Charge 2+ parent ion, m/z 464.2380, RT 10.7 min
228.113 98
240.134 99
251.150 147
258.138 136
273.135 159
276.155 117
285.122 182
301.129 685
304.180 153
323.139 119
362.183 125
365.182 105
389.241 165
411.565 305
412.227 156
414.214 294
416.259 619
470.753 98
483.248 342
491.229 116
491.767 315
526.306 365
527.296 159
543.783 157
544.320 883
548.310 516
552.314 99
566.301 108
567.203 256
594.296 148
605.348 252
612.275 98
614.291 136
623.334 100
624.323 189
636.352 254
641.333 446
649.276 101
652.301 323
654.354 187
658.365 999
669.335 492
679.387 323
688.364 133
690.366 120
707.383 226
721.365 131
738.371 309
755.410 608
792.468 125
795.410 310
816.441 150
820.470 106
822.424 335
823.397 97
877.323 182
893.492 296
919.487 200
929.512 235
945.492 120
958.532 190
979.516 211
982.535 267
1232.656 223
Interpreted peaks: y(3) +IQR 416.26, y(4) +Q 544.32, y(5) +N 658.37, y(6) +P 755.41, y(4)-18 526.31, y(4)-17 527.30, y(5)-17 641.33, y(7)-17 795.41
Rank 1: DGPNQIQR
How sure: very strong, 99%
Other contenders: none found
PTMs: none
Formula: C37H62N14O14
Calculated monoisotopic mass: 926.4570 Da
Precursor error: +4.8 ppm
Explained intensity: 28%
Cleavages seen: 4 of 7
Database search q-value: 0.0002
Precursor neutral mass: 926.461 Da
Residues whose order the peaks leave open: D1-G2, I6-R8

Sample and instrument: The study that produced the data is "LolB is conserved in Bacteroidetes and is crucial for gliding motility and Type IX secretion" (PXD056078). This sample is of Flavobacterium johnsoniae origin. The peptides come from proteins digested with trypsin. Instrument used: timsTOF Pro.